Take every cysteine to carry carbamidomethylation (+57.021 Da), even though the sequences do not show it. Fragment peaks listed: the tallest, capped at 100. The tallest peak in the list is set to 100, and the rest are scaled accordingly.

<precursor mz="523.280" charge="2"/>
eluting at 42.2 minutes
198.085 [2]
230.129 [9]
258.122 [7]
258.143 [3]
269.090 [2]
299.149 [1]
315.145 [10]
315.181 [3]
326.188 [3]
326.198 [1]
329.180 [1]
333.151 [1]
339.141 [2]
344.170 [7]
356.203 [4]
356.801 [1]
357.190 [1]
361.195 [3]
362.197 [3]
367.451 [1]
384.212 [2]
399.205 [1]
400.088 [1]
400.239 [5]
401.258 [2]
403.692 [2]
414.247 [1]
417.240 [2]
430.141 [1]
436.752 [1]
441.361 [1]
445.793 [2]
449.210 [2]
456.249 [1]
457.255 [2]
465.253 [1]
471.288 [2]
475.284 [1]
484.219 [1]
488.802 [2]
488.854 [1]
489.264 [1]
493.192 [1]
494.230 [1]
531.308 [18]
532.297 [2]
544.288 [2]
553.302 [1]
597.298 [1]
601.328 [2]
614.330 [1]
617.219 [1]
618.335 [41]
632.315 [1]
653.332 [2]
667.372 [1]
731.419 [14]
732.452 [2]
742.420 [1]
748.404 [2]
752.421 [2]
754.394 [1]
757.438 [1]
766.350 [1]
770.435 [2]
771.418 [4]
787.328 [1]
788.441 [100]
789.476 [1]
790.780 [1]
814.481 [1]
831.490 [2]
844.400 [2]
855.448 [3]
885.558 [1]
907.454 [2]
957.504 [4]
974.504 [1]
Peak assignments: a(2) (230.129) | b(2) (258.122) | GLS internal (258.143) | b(3) (315.145) | y(2)-NH3 (344.170) | WGL internal (357.190) | y(2) (361.195) | y(3)-NH3 (457.255) | y(4) (531.308) | y(5) (618.335) | y(6) (731.419) | y(7)-H2O (770.435) | y(7)-NH3 (771.418) | y(7) (788.441) | y(8)-NH3 (957.504) | y(8) (974.504)
Best hit: AWGLSGLWR (very high)
Modifications: none | Chemical formula: C50H72N14O11 | Calculated monoisotopic mass: 1044.5505 Da | Share of listed intensity explained: 69% | Bond coverage: 6 of 8 | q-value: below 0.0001 | Taxon: Caulobacter vibrioides | Neutral mass: 1044.545 Da | Stretches of unproven order: G6-L7, W8-R9

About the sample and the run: This one is from Caulobacter vibrioides NA1000. Experimental condition: strain: NA1000; material: whole cells. Digestion of the proteins employed trypsin. Note that the instrument was timsTOF Pro.